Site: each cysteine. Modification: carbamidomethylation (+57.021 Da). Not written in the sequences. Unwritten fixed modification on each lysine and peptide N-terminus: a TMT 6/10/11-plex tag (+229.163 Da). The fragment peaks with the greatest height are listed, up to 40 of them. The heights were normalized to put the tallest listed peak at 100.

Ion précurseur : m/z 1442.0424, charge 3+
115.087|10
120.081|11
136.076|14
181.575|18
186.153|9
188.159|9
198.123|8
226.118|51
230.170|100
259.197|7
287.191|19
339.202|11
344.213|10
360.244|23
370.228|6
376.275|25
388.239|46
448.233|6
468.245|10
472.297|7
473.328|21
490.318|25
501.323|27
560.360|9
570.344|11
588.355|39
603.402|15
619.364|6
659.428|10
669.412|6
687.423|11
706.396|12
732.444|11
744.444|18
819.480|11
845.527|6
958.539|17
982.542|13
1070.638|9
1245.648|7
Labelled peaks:
376.28: y1 +K
490.32: y2 +N
603.40: y3 +I
732.44: y4 +E
845.53: y5 +I
1070.64: y7 +PQ
287.19: b1 +G
388.24: b2 +T
501.32: b3 +I
588.36: b4 +S
687.42: b5 +V
744.44: b6 +G
958.54: b8 +VD
1245.65: b11 +ATD
370.23: b2-H2O
570.34: b4-H2O
669.41: b5-H2O
259.20: a1
360.24: a2
473.33: a3
560.36: a4
659.43: a5
198.12: internal-PQ-CO
226.12: internal-PQ
339.20: internal-PQI
468.25: internal-PQIE
120.08: F immonium
136.08: Y immonium
230.17: cleaved tag
Best hit: GTISVGVDATDLFDRYDEEYEDVSGSGFPQIEINK 90%
Modifications: only the fixed ones
Elemental formula: C185[13C]8H293N43[15N]2O67
Calculated monoisotopic mass: 4323.1113 Da
Intensity explained: 84%
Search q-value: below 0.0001
Species: Mus musculus
Precursor neutral mass: 4323.105 Da
Order not shown by the fragments: V7-D8, A9-D11, L12-F28, P29-Q30

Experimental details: Material from Mus musculus was analysed. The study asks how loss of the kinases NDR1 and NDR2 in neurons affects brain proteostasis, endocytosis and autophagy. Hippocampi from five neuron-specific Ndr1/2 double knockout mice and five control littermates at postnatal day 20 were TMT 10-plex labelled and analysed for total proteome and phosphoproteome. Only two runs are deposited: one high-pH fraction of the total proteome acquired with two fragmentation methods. The sample: strain: C57BL/6J background; material: hippocampus; time: postnatal day 20; extract: total proteome (phospho-enrichment flow-through), high-pH reversed-phase fraction; tmt mix: 5 control and 5 Ndr1/2 double knockout hippocampi; fraction: high-pH fraction 4. Protein digestion was performed with trypsin. The mass spectrometer used was Orbitrap Eclipse, with HCD as the fragmentation method.